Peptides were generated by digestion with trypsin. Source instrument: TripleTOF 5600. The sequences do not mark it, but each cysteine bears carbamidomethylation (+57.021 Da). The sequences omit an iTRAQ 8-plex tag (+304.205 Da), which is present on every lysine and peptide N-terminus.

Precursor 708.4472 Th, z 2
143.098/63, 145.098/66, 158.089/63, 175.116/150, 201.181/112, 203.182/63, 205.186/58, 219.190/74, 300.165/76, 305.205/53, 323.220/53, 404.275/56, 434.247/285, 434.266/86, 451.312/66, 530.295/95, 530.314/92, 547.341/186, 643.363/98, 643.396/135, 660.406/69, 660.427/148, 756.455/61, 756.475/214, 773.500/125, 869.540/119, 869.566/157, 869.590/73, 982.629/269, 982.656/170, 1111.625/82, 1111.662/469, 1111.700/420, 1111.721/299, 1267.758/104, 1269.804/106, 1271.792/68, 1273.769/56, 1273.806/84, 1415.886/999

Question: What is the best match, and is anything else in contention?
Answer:
1) ELLIIGGVAAR (prob. 0.99)

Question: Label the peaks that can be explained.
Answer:
m/z 1415.886: prec
m/z 434.247: b1
m/z 982.629: y10
m/z 756.475: y8
m/z 547.341: b2
m/z 869.566: y9
m/z 175.116: y1
m/z 660.427: b3
m/z 643.396: y7
m/z 773.500: b4
m/z 530.295: y6
m/z 300.165: y3-NH3

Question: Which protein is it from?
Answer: ATP-dependent RNA helicase (DDX1, A0ABI7X6H9), residues 320 to 330.

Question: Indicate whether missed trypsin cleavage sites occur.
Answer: It has none.

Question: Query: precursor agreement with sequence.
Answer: The theoretical value, m/z 708.4480, yields a relative error of -1.1 ppm.